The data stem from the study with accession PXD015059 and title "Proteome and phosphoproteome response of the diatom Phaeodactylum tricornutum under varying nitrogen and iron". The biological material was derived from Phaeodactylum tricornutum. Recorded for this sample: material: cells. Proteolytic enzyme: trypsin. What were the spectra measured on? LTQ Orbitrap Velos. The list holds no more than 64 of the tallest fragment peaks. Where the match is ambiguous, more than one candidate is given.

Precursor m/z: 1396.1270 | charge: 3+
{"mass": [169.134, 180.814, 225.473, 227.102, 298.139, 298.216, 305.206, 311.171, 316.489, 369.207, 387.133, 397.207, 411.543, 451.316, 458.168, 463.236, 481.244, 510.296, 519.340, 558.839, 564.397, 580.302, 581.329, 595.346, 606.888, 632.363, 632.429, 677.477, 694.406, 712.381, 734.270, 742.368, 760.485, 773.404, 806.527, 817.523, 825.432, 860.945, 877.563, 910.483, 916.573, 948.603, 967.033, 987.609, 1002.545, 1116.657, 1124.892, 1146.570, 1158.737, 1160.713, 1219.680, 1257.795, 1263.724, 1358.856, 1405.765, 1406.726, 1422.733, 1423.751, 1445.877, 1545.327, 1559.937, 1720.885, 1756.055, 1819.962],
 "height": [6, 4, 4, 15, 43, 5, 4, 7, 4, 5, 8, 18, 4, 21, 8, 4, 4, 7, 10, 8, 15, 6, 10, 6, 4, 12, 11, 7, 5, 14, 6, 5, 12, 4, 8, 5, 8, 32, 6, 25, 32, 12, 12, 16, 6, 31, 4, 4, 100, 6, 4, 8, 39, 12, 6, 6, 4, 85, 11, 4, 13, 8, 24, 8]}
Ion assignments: y1 451.316; y2 564.397; y3 677.477; y4 806.527; y5 877.563; y6 948.603; y8 1158.737; y9 1257.795; y10 1358.856; y11 1445.877; y12 1559.937; y14 1756.055; b2 519.340; b3 632.429; b4 760.485; b6 916.573; b7 987.609; b8 1116.657; b9 1263.724; b10 1423.751; b13 1720.885; b14 1819.962; b10-NH3 1406.726; int(PE) 227.102; int(PEA) 298.139; int(NPV) 311.171; int(C[Carbamidomethyl]PE) 387.133; int(PEAV) 397.207; int(C[Carbamidomethyl]PEA) 458.168; int(PEAVIA) 581.329; int(PIAAEI) 595.346
Hits:
* [iTRAQ8plex]-TLIQGVAEFC[Carbamidomethyl]PEAVIAIISNPVNSTVPIAAEILK[iTRAQ8plex], secure, 99%
PTMs: an iTRAQ 8-plex tag on the N-terminus, carbamidomethylation on C10 and an iTRAQ 8-plex tag on K34
Error: +0.2 ppm
Cleavages seen: 22 of 33
Protein match: malate dehydrogenase (PTTT1_LOCUS33336, A0A8J9SQU9)
Organism: Phaeodactylum tricornutum
Neutral mass: 4185.359 Da